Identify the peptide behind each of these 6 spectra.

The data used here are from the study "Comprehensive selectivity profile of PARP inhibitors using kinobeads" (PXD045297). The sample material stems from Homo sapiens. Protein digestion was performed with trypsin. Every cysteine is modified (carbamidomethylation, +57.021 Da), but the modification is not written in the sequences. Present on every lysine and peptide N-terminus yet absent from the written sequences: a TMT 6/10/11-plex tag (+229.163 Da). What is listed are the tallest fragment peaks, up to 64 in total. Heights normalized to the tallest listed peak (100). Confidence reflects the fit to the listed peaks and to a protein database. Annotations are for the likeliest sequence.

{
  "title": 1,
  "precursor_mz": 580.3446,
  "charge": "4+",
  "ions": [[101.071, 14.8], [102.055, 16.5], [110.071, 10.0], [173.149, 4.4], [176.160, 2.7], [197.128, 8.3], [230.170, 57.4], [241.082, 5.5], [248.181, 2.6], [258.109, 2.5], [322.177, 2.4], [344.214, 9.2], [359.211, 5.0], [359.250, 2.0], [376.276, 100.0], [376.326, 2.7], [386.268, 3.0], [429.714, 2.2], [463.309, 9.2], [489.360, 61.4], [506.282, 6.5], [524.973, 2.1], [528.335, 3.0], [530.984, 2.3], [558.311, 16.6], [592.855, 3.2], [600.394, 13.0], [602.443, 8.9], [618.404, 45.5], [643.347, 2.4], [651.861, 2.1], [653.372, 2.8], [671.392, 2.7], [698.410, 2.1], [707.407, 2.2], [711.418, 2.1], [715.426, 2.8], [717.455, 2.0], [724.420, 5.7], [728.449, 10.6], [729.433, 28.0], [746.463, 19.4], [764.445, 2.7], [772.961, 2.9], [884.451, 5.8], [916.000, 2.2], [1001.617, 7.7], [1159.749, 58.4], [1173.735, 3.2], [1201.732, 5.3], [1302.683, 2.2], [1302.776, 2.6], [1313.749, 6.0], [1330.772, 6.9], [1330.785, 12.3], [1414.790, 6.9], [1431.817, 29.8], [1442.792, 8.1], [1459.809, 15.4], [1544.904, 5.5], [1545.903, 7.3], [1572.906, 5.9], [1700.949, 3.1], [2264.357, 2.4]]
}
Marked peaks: y1 +K = 376.276, y2 +L = 489.360, y3 +E = 618.404, y4 +Q = 746.463, b1 +R = 386.268, b4 +LSE = 715.426, b6 +KE = 1201.732, b7 +E = 1330.772, b8 +E = 1459.809, b9 +I = 1572.906, b9+++ = 524.973, b10 +Q = 1700.949, y1-NH3 = 359.250, y3-H2O = 600.394, y4-H2O = 728.449, y4-NH3 = 729.433, b4-NH3 = 698.410, b5-NH3++ = 528.335, b6-NH3++ = 592.855, b7-NH3 = 1313.749, b8-NH3 = 1442.792, a6 = 1173.735, a7 = 1302.776, a8 = 1431.817, a9 = 1544.904, int. QE = 258.109, imm. Q = 101.071, imm. E = 102.055, tag ion = 230.170, a9 M+1 = 1545.903
Leading candidate: RLSEKEEEIQELK, probability 99%
Chemical formula: C93[13C]12H179N22[15N]3O32; Mass error: +1.3 ppm; Share of listed intensity explained: 68%; Bonds covered: 9 of 12; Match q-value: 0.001

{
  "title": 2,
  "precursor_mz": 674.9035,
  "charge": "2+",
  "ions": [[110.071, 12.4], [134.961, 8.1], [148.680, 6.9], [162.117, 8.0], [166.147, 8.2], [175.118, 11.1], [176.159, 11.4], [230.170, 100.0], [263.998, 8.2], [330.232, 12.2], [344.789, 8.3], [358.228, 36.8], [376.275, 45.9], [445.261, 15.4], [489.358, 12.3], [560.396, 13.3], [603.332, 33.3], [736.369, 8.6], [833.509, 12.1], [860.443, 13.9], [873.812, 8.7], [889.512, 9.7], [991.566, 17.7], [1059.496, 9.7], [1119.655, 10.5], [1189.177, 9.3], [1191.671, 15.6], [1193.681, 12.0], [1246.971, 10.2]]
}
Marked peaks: y1 +K = 376.275, y2 +L = 489.358, y3 +A = 560.396, y5 +SW = 833.509, y7 +SA = 991.566, b1 +Q = 358.228, b2 +S = 445.261, b4 +AS = 603.332, b6 +WA = 860.443, a1 = 330.232, tag ion = 230.170
Leading candidate: QSASWALK, probability 99%
Chemical formula: C56[13C]8H103N13[15N]2O16; Mass error: +0.6 ppm; Share of listed intensity explained: 64%; Bonds covered: 7 of 7; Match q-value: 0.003

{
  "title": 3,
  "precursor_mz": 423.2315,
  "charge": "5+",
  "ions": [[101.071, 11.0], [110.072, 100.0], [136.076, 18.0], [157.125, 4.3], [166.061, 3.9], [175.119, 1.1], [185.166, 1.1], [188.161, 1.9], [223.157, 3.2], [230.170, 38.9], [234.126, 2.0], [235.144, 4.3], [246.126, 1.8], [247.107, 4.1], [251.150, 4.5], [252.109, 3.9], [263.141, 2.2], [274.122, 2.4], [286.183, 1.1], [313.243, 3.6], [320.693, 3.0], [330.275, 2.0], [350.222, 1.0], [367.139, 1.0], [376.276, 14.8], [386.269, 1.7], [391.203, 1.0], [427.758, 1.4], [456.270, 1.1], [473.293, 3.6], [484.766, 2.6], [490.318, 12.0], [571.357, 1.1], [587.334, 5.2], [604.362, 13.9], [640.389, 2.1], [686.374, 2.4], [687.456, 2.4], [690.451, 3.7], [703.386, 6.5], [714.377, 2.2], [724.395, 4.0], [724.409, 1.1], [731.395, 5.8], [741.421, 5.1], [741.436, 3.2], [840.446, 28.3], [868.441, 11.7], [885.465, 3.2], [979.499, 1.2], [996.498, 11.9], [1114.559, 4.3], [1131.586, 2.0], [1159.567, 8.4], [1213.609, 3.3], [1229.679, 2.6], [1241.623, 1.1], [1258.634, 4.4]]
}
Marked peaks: y1 +K = 376.276, y2 +N = 490.318, y3 +N = 604.362, y4 +H = 741.421, y5++ +I = 427.758, b1 +R = 386.269, b3 +QG = 571.357, b3++ = 286.183, b4 +C = 731.395, b5 +H = 868.441, b6 +Q = 996.498, b7 +Y = 1159.567, b8 +V = 1258.634, b9++ +I = 686.374, y2-NH3 = 473.293, y3-NH3 = 587.334, y4-NH3 = 724.395, b8-NH3 = 1241.623, a4 = 703.386, a5 = 840.446, int. IH-CO = 223.157, int. YV-CO = 235.144, int. IH = 251.150, int. HN = 252.109, int. YV = 263.141, int. VIH = 350.222, imm. Q = 101.071, imm. H = 110.072, imm. Y = 136.076, tag ion = 230.170
Leading candidate: RQGCHQYVIHNNK, probability 99%
Chemical formula: C85[13C]8H148N28[15N]2O24S; Mass error: -0.1 ppm; Share of listed intensity explained: 83%; Bonds covered: 11 of 12; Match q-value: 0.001

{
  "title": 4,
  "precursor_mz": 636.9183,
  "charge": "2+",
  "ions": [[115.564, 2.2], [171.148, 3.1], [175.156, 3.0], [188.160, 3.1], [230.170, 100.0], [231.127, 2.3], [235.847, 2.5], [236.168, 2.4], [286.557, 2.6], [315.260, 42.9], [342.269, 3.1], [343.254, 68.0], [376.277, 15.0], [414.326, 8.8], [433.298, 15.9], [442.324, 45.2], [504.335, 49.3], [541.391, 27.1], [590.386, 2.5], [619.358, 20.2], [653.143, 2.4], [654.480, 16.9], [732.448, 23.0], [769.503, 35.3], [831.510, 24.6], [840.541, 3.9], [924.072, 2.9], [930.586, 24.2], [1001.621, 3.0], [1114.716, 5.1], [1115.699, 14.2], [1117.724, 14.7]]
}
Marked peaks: y1 +K = 376.277, y2 +G = 433.298, y3 +A = 504.335, y4 +D = 619.358, y5 +L = 732.448, y6 +V = 831.510, y7 +V = 930.586, b1 +I = 343.254, b2 +V = 442.324, b3 +V = 541.391, b4 +L = 654.480, b5 +D = 769.503, b6 +A = 840.541, a1 = 315.260, a2 = 414.326, tag ion = 230.170
Leading candidate: IVVLDAGK, probability 99%
Chemical formula: C53[13C]8H107N11[15N]2O15; Mass error: +0.1 ppm; Share of listed intensity explained: 88%; Bonds covered: 7 of 7; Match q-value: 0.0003

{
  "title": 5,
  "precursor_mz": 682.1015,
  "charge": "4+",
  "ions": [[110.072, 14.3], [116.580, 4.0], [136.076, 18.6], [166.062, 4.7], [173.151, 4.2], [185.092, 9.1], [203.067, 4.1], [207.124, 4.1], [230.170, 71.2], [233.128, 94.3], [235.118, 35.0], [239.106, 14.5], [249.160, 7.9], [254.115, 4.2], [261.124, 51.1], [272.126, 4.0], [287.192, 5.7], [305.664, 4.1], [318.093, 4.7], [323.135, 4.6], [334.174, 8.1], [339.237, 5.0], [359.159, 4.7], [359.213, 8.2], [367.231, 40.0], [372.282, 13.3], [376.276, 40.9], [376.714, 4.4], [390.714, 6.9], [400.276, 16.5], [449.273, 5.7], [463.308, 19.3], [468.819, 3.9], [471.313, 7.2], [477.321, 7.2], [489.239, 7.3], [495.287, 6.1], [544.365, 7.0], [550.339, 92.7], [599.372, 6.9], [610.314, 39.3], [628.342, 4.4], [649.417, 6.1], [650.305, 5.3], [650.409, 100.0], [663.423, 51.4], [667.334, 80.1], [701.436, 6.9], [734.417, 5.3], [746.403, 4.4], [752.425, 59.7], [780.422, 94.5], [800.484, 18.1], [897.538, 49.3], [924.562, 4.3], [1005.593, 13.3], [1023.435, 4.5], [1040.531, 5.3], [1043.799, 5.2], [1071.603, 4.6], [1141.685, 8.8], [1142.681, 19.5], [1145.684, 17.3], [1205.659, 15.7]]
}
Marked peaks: y1 +K = 376.276, y2 +S = 463.308, y3 +S = 550.339, y4 +L = 663.423, y5 +H = 800.484, y6 +P = 897.538, y6++ = 449.273, y8 +SS = 1071.603, y10++ +PS = 628.342, b1 +H = 367.231, b2 +Q = 495.287, b3 +D = 610.314, b3++ = 305.664, b4 +G = 667.334, b4++ = 334.174, b5 +L = 780.422, b5++ = 390.714, b7 +PY = 1040.531, b4-NH3 = 650.305, a1 = 339.237, a5 = 752.425, int. SP = 185.092, int. DS = 203.067, int. PH-CO = 207.124, int. PY-CO = 233.128, int. PH = 235.118, int. SPS-H2O = 254.115, int. PY = 261.124, int. SPS = 272.126, int. DDS = 318.093, int. SPSS = 359.159, int. PYID = 489.239, imm. H = 110.072, imm. Y = 136.076, tag ion = 230.170
Leading candidate: HQDGLPYIDDSPSSSPHLSSK, probability 99%
Chemical formula: C113[13C]8H187N29[15N]2O40; Mass error: +0.3 ppm; Share of listed intensity explained: 74%; Bonds covered: 14 of 20; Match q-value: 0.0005

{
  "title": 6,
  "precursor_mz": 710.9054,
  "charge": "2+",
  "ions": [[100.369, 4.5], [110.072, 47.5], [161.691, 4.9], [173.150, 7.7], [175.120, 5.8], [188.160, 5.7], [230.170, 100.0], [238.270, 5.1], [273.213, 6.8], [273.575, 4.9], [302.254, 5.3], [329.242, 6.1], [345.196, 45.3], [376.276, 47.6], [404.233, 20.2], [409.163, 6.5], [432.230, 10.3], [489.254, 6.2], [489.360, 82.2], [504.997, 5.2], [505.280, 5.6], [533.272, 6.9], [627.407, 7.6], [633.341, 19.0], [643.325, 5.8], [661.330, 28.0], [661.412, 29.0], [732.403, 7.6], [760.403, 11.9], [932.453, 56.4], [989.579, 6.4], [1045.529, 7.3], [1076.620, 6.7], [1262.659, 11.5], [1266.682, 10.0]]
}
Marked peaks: y1 +K = 376.276, y2 +L = 489.360, y4 +GD = 661.412, y7 +TQV = 989.579, y8 +S = 1076.620, b1 +D = 345.196, b2 +S = 432.230, b3 +T = 533.272, b4 +Q = 661.330, b5 +V = 760.403, b7 +GD = 932.453, b8 +L = 1045.529, b4-H2O = 643.325, a2 = 404.233, a3 = 505.280, a4 = 633.341, tag ion = 230.170
Leading candidate: DSTQVGDLK, probability 99%
Chemical formula: C55[13C]8H107N13[15N]2O21; Mass error: -0.9 ppm; Share of listed intensity explained: 75%; Bonds covered: 7 of 8; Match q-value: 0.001